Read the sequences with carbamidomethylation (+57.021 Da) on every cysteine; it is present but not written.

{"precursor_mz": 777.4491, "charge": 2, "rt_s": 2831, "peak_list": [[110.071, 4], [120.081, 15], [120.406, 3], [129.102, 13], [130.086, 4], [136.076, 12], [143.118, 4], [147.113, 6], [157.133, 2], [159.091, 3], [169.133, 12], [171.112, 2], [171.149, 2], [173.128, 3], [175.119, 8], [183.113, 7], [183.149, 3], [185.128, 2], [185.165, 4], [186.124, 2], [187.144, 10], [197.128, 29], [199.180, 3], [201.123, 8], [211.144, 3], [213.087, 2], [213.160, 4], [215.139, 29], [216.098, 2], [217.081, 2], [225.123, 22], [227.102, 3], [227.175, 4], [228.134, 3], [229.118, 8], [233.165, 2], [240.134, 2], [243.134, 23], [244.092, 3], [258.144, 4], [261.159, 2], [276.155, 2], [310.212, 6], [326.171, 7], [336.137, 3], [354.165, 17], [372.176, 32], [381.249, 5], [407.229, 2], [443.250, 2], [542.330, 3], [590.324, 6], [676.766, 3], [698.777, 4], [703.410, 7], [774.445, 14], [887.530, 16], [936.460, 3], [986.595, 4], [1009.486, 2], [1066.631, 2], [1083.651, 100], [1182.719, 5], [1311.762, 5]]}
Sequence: ELEVPVIALSQLSR
Match confidence: 0.99
Modified residues: none; Monoisotopic mass: 1552.8825 Da; Mass error: +0.8 ppm; Intensity explained: 74%; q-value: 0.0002; Protein's organism: Thermoclostridium stercorarium; Stretches of unproven order: E1-L2, S10-S13
Assigned peaks: 157.133 IA-CO internal, 169.133 VP-CO internal, 173.128 LS-CO internal, 175.119 y1, 183.113 LS-H2O internal, 185.128 IA internal, 185.165 VI-CO internal, 197.128 VP internal, 201.123 LS internal, 213.160 VI internal, 215.139 a2, 216.098 SQ internal, 225.123 b2-H2O, 229.118 EV internal, 243.134 b2, 310.212 PVI internal, 326.171 EVP internal, 354.165 b3-H2O, 372.176 b3, 381.249 PVIA internal, 542.330 y10++, 590.324 y5, 703.410 y6, 774.445 y7, 887.530 y8, 986.595 y9, 1066.631 y10-NH3, 1083.651 y10, 1182.719 y11, 1311.762 y12

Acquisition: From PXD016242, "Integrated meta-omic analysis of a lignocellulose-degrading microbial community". Recorded for this sample: organism: SEM1b microbial consortium (Ruminiclostridium thermocellum, Coprothermobacter proteolyticus, Methanothermobacter thermautotrophicus and others); material: cells from culture; medium: spruce cellulose medium; time: 13 h. The proteins had been digested by trypsin. Mass spectrometer: Q Exactive. Fragmentation method: HCD.